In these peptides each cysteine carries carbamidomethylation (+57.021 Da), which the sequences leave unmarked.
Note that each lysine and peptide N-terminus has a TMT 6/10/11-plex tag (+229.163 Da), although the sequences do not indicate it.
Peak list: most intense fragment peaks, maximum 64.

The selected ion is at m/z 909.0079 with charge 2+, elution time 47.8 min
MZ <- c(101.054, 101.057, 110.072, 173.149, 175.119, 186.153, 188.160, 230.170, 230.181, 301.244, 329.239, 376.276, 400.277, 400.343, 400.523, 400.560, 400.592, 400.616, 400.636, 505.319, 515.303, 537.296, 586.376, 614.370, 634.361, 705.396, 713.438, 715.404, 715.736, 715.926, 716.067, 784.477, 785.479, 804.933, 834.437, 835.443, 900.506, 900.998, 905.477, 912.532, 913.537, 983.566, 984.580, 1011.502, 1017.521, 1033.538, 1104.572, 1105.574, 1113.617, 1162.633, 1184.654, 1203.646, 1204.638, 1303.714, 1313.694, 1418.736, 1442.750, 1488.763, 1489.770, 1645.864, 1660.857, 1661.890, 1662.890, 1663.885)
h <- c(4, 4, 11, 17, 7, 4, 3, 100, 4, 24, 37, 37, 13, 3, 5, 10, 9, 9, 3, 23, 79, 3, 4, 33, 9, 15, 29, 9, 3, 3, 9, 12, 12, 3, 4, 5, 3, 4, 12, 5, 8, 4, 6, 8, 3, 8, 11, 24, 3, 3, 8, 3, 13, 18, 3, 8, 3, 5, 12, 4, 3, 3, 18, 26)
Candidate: VADVVAQAEAEEK
Certainty: 0.99
Formula: C73[13C]8H135N17[15N]2O27 | Share of listed intensity explained: 61% | Bond coverage: 12 of 12 | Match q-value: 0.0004 | From protein: Torsin-4A (Tor4a, D3ZG57) | Location: 242-254 | Precursor neutral mass: 1816.001 Da
Identified fragments: 230.17 is tag ion, 515.30 is b3, 329.24 is b1, 376.28 is y1, 614.37 is b4, 713.44 is b5, 301.24 is a1, 505.32 is y2, 705.40 is y4, 400.28 is b2, 785.48 is b6 isotope, 784.48 is b6, 905.48 is y6, 1104.57 is y8, 634.36 is y3, 1033.54 is y7, 1488.76 is y12, 912.53 is b7, 983.57 is b8, 586.38 is a4, 834.44 is y5, 1203.65 is y9

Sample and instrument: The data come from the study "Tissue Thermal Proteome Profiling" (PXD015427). Material from Rattus norvegicus was analysed. Digestion: trypsin. Instrument and fragmentation method: Q Exactive, HCD.